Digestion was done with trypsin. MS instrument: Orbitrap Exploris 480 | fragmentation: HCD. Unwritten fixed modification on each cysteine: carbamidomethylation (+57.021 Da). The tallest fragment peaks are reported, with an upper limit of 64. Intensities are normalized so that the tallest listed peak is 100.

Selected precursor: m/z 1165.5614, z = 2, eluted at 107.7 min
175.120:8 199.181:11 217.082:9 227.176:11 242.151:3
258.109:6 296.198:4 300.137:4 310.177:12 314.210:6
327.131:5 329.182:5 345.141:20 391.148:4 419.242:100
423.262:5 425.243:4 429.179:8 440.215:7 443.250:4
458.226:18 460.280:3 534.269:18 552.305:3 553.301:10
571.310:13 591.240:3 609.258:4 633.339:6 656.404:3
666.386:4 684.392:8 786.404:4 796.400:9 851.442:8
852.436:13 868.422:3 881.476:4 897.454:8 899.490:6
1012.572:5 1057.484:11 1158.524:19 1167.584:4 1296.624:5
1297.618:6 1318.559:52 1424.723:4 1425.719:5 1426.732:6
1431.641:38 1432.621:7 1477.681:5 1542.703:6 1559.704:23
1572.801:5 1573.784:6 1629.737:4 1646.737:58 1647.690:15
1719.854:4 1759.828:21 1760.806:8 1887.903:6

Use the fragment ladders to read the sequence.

The precursor's neutral mass is 2329.108 Da, given m/z 1165.5614 and charge 2+.

y ions, from the C-terminus, starting at water plus a proton (19.018):
y1 175.120: +156.102 = R
y3 419.242: +244.122 = a gap that could be F + P, or L/I + M
y4 534.269: +115.027 = D
y5 633.339: +99.070 = V
y6 796.400: +163.061 = Y
y7 897.454: +101.054 = T
y8 1057.484: +160.030 = C(+57.02)
y9 1158.524: +101.040 = T
y10 1318.559: +160.035 = C(+57.02)
y11 1431.641: +113.082 = L/I
y12 1559.704: +128.063 = Q
y13 1646.737: +87.033 = S
y14 1759.828: +113.091 = L/I
y15 1887.903: +128.075 = Q
Interval from the last y ion to the full peptide (MH+): 442.21 = residues left unassigned

Start at 1.007 (a proton) and follow the b series from the N-terminus:
b2 227.176: +226.169 = perhaps L/I + L/I
b3 314.210: +87.034 = S
b4 443.250: +129.040 = E
b5 571.310: +128.060 = Q
b6 684.392: +113.082 = L/I
b8 899.490: +215.098 = a gap that could be N + T, or Q + S
b9 1012.572: +113.082 = L/I

Combined: [226.169]SEQLSQLCTCTYVD[244.122]R. These steps give only the mass of each gap. Mass does not tell L from I, so L stands for either.

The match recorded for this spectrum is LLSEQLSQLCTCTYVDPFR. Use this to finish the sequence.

Gap 226.169 -> LL (226.168)
Gap 244.122 -> PF (244.121)
The whole peptide comes to 2329.108 Da, against 2329.108 measured.

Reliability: 0.99
Fragment ions:
| m/z | ion |
|---|---|
| 175.120 | y1 |
| 199.181 | a2 |
| 217.082 | internal SE |
| 227.176 | b2 |
| 242.151 | internal QL |
| 258.109 | internal EQ |
| 296.198 | b3-H2O |
| 314.210 | b3 |
| 327.131 | internal SEQ-H2O |
| 329.182 | internal QLS |
| 345.141 | internal SEQ |
| 419.242 | y3 |
| 425.243 | b4-H2O |
| 443.250 | b4 |
| 458.226 | internal LSEQ |
| 534.269 | y4 |
| 553.301 | b5-H2O |
| 571.310 | b5 |
| 633.339 | y5 |
| 656.404 | a6 |
| 666.386 | b6-H2O |
| 684.392 | b6 |
| 796.400 | y6 |
| 881.476 | b8-H2O |
| 897.454 | y7 |
| 899.490 | b8 |
| 1012.572 | b9 |
| 1057.484 | y8 |
| 1158.524 | y9 |
| 1318.559 | y10 |
| 1431.641 | y11 |
| 1559.704 | y12 |
| 1646.737 | y13 |
| 1759.828 | y14 |
| 1887.903 | y15 |